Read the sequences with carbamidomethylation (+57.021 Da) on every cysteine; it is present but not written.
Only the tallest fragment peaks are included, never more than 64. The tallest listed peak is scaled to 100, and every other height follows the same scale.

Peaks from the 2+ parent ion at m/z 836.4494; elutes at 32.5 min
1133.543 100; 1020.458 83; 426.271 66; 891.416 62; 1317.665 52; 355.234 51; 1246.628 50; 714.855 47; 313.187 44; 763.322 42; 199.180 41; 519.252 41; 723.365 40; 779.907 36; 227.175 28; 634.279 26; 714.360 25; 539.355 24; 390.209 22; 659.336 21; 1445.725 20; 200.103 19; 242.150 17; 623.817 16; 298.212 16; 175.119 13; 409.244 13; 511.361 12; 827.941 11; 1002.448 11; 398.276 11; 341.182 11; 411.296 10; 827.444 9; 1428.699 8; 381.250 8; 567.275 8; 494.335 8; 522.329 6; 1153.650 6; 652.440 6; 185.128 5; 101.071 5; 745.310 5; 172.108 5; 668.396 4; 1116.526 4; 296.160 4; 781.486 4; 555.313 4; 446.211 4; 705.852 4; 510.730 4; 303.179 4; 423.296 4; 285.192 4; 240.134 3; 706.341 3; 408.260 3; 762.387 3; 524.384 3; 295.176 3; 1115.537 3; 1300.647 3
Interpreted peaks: {"175.12": "y1+ +R", "303.18": "y2+ +Q", "390.21": "y3+ +S", "519.25": "y4+ +E", "634.28": "y5+ +D", "763.32": "y6+ +E", "891.42": "y7+ +K", "446.21": "y7++", "1020.46": "y8+ +E", "510.73": "y8++", "1133.54": "y9+ +L", "567.28": "y9++", "1246.63": "y10+ +L", "623.82": "y10++", "1317.67": "y11+ +A", "659.34": "y11++", "1445.73": "y12+ +Q", "723.37": "y12++", "779.91": "y13++ +L", "227.18": "b2+ +IL", "355.23": "b3+ +Q", "426.27": "b4+ +A", "539.36": "b5+ +L", "652.44": "b6+ +L", "781.49": "b7+ +E", "1153.65": "b10+ +KED", "745.31": "y6-H2O+", "1002.45": "y8-H2O+", "1115.54": "y9-H2O+", "1116.53": "y9-NH3+", "1300.65": "y11-NH3+", "1428.70": "y12-NH3+", "714.36": "y12-H2O++", "714.86": "y12-NH3++", "408.26": "b4-H2O+", "409.24": "b4-NH3+", "522.33": "b5-NH3+", "199.18": "a2+", "398.28": "a4+", "511.36": "a5+", "827.44": "p-H2O++", "827.94": "p-NH3++", "172.11": "internal QA-CO", "185.13": "internal AL", "200.10": "internal QA", "242.15": "internal LQ", "298.21": "internal ALL", "313.19": "internal LQA", "101.07": "imm(Q)"}
Best hit: ILQALLEKEDESQR
Conf.: 0.99
Close rivals: -
Monoisotopic mass: 1670.8839 Da
Mass error: +0.2 ppm
Backbone bonds with an ion: 13 of 13
Observed mass: 1670.884 Da

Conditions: Experimental condition: run type: standard. Spectra were acquired by HCD fragmentation. Source: synthetic peptides.